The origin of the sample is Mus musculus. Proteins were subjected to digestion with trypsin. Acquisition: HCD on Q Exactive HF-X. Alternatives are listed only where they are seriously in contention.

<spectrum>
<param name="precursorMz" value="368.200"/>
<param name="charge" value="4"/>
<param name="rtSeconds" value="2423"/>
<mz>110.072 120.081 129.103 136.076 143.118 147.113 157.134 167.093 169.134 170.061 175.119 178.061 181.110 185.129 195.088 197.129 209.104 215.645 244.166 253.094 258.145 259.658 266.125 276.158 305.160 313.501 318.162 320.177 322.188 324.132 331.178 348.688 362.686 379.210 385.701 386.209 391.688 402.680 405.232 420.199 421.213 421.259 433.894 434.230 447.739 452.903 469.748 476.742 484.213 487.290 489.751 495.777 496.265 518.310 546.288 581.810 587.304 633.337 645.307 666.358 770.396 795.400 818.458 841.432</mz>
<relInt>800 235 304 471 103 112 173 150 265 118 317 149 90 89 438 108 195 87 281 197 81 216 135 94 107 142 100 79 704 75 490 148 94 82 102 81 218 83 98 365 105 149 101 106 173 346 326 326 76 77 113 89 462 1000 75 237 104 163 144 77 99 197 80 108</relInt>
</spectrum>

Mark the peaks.
y1 +R (175.119) | y2 +F (322.188) | y3 +V (421.259) | y4 +P (518.310) | y4(2+) (259.658) | y5 +D (633.337) | y6 +H (770.396) | y6(2+) (385.701) | y7 +A (841.432) | y8(2+) +H (489.751) | y9(2+) +L (546.288) | y10(2+) +A (581.810) | y11(3+) +H (433.894) | y12(3+) +G (452.903) | b4 (379.210) | b9(2+) (476.742) | b9(3+) (318.162) | y2-NH3 (305.160) | a2 (143.118) | internal AL-CO (157.134) | internal GH-CO (167.093) | internal PV-CO (169.134) | internal HA-CO (181.110) | internal AL (185.129) | internal GH (195.088) | internal PV (197.129) | internal HA (209.104) | internal HD (253.094) | internal GHA (266.125) | internal AHD (324.132) | imm(H) (110.072) | imm(F) (120.081) | y11(3+)+i (434.230)

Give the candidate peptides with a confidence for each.
#1 IGHALHAHDPVFR (0.99)